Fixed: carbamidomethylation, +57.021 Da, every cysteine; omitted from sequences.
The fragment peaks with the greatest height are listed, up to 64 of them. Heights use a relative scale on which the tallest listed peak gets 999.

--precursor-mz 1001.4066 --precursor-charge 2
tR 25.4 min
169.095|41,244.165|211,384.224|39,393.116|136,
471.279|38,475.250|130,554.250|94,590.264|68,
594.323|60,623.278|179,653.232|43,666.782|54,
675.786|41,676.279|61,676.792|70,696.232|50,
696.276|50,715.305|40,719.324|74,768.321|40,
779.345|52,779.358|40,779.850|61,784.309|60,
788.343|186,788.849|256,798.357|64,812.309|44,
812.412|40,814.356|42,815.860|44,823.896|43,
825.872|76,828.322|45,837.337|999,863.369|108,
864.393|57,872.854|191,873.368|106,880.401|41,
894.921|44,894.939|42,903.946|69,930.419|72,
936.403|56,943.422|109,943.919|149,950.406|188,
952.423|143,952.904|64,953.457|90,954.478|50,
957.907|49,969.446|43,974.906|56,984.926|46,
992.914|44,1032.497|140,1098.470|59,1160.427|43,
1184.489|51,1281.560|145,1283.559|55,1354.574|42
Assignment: EGAAPQS(ph)PSFSGSEDSGSPK, 99%
Molecular formula: C79H121N22O37P; Calculated monoisotopic mass: 2000.8001 Da; Precursor error: -0.7 ppm; Bond coverage: 9 of 19; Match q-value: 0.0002; Taxon: Homo sapiens; Stretches of unproven order: E1-A3, P5-Q6, P8-F10, G12-S13, E14-D15, S16-S18, P19-K20
Peak labels:
ion	m/z
y16++	837.34
y2+	244.17
y17++	872.85
y10+	950.41
y8-H2O+	788.34
b7-H3PO4+	623.28
y13+	1281.56
precursor-H3PO4++	952.42
internal PQS(ph)	393.12
y5+	475.25
y9+	863.37
b6+	554.25
y7+	719.32
y16-H2O++	828.32
y14-H3PO4++	675.79

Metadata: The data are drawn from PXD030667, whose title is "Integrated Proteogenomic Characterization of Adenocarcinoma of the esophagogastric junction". Sample from Homo sapiens. The peptides come from proteins digested with trypsin. The instrument was autoflex.